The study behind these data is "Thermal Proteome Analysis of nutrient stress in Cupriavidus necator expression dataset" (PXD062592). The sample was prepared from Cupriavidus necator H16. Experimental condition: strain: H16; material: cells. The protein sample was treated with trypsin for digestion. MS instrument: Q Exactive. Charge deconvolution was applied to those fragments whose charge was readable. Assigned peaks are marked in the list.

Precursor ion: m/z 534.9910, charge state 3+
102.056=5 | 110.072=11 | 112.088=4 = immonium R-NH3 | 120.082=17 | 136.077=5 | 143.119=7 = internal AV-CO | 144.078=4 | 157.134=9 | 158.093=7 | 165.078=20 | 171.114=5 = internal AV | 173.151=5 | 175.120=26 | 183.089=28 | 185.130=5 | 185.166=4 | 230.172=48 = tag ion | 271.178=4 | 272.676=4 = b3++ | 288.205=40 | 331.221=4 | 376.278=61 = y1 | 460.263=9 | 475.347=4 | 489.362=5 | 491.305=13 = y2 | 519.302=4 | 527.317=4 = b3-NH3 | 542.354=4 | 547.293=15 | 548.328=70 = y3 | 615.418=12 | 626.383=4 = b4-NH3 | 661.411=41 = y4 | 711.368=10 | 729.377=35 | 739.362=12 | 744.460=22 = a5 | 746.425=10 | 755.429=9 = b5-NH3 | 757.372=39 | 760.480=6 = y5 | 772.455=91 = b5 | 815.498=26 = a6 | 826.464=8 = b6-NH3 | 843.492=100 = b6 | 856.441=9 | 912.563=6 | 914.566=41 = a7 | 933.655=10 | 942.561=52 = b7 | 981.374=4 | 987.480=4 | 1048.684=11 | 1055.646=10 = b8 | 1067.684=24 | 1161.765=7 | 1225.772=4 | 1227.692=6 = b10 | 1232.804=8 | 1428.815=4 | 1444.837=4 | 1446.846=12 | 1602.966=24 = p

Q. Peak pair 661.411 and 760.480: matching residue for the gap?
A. The separation is 99.069, consistent with valine (V) at residue mass 99.068.

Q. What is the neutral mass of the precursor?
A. (m/z − 1.00728) × 3 = 1601.951 Da.

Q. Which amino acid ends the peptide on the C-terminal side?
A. Lysine (K)

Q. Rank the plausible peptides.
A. [+229.1629]-RGTVQ[+0.9840]AVLGDK[+229.1629] (prob. 0.95)

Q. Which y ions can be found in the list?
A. y1, y2, y3, y4 and y5.

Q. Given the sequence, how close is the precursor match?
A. Theoretical m/z 534.9908; mass error +0.3 ppm.

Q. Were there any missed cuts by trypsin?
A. The chain stayed uncut after R1, which makes 1.

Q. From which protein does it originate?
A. Large ribosomal subunit protein uL24 (rplX, Q0K630), residues 21 to 31.